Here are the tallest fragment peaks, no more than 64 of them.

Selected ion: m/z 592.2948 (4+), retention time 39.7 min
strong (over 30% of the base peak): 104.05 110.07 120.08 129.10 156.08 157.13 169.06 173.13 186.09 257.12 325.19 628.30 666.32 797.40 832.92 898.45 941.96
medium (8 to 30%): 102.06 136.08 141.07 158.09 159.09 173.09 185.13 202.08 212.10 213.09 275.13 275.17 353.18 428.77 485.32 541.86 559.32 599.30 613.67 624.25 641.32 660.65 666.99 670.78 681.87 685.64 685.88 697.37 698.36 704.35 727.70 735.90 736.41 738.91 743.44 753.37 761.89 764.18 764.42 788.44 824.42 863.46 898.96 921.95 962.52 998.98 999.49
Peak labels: 186.09: b2 | 156.08: y1 | 257.12: b3 | 110.07: H immonium | 832.92: y15^2 | 666.32: y18^3 | 628.30: y17^3 | 797.40: y14^2 | 104.05: M immonium | 157.13: int(AL-CO) | 898.45: y16^2 | 169.06: b2-NH3 | 941.96: y17^2 | 999.49: y18^2 isotope | 158.09: a2 | 698.36: b14-NH3^2 | 102.06: E immonium | 599.30: y16^3 | 753.37: y13-NH3^2 | 185.13: int(AL) | 202.08: int(NS) | 624.25: y5 | 998.98: y18^2 | 761.89: y13^2 | 641.32: y11^2 | 275.13: y2-H2O | 353.18: b4-NH3 | 824.42: y15-NH3^2 | 727.70: y20^3
Interpretation: ANALNSMAAQIKQAAMKMAEHH
Chance of being right: 99%
Modifications: none | Calculated monoisotopic mass: 2365.1453 Da | Precursor error: +2.0 ppm | Intensity explained: 55% | Bonds covered: 11 of 21 | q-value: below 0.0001 | Source protein: Fe-S metabolism associated SufE (Amuc_1753, B2UML5) | Residues: 118-139 | Order not shown by the fragments: A1-N2, Q10-I11, K12-K17, M18-H21

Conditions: Biological source: Akkermansia muciniphila ATCC BAA-835. Sample conditions: strain: MucT (ATCC BAA-835); material: cells; medium: basal medium; treatment: vehicle control; time: 21 h. The enzyme used for digestion was trypsin. Instrument = Orbitrap Exploris 480; fragmentation = HCD.